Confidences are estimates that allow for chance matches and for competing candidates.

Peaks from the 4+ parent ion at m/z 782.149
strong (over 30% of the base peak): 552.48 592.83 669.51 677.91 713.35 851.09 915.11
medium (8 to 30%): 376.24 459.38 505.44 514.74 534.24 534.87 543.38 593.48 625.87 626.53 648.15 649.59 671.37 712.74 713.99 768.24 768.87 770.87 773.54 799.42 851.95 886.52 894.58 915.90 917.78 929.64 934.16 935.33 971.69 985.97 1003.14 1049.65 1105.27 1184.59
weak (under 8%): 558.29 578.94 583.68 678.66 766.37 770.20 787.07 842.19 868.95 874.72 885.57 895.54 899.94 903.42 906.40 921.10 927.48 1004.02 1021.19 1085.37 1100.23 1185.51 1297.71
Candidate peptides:
* (+229.16)-AQELQQTGVLGAFESSFWHM(+15.99)QEK(+229.16) (confident)
Modified residues: a TMT 6/10/11-plex tag on the N-terminus, oxidation on M20 and a TMT 6/10/11-plex tag on K23
Calculated monoisotopic mass: 3124.5694 Da
Matched intensity: 60%
Bond coverage: 17 of 22
Species: Homo sapiens
Order not shown by the fragments: A1-Q2, E14-S16, H19-Q21
Fragment matches: 376.24 (y1) | 459.38 (y5++) | 505.44 (y2) | 552.48 (y6++) | 558.29 (b3) | 592.83 (b9++) | 625.87 (y7++) | 648.15 (y14+++) | 649.59 (b10++) | 671.37 (b4) | 677.91 (b11++) | 713.35 (b12++) | 787.07 (b13++) | 799.42 (b5) | 851.09 (y11++) | 886.52 (y12++) | 899.94 (y21+++) | 915.11 (y13++) | 927.48 (b6) | 929.64 (b16-H2O++) | 971.69 (y14++) | 1003.14 (b17-H2O++) | 1021.19 (y15++) | 1049.65 (y16++) | 1100.23 (y17++) | 1105.27 (b18++) | 1184.59 (b9) | 1185.51 (b9 iso1) | 1297.71 (b10)

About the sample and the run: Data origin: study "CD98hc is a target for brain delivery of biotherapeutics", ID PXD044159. Organism: Homo sapiens. The proteins had been digested by trypsin. MS instrument: Orbitrap Fusion | fragmentation: CID. Fragment m/z values are accurate only to about 0.5.